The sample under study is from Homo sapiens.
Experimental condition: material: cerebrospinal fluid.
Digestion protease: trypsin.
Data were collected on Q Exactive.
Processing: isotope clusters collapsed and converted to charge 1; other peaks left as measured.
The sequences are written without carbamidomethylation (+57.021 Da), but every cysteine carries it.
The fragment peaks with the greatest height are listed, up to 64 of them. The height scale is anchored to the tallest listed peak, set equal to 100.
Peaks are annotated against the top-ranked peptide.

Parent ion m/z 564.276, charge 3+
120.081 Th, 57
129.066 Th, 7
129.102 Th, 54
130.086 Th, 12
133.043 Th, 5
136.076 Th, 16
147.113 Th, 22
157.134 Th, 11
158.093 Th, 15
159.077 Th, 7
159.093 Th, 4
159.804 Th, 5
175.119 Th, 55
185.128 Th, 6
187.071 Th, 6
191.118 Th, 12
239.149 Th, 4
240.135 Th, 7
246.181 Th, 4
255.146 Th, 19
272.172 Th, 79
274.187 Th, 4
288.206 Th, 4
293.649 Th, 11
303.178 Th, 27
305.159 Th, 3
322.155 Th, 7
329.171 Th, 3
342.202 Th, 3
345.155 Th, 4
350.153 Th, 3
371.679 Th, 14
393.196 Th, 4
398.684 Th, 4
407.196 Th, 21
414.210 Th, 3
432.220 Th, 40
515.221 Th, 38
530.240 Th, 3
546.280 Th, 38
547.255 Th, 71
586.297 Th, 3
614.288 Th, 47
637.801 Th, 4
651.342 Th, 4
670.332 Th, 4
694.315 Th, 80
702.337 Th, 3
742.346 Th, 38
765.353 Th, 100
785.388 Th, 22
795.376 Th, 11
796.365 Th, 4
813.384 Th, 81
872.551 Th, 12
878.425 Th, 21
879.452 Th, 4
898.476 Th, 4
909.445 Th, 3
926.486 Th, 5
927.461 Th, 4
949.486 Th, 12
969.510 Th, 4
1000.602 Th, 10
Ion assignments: y6+ (765.353), b7+ (813.384), y5+ (694.315), imm. F (120.081), y1+ (175.119), b5+ (614.288), y3+ (432.220), b4+ (515.221), b6+ (742.346), y2+ (303.178), a7+ (785.388), b7++ (407.196), y1-NH3+ (158.093), b6++ (371.679), b7-H2O+ (795.376), internal-AL-CO (157.134), internal-AL (185.128), b7-NH3+ (796.365), b7-NH3++ (398.684), b8-NH3+ (909.445), y3-H2O+ (414.210), a5+ (586.297)
Sequence: NRDEVQALAFDEQR
ID confidence: 0.99
Modified residues: none; Calculated monoisotopic mass: 1689.8071 Da; Intensity explained: 57%; Bond coverage: 9 of 13; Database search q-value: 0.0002; Source protein: Complement C1q tumor necrosis factor-related protein 4 (C1QTNF4, Q9BXJ3); Order taken from the database: N1-E4, F10-D11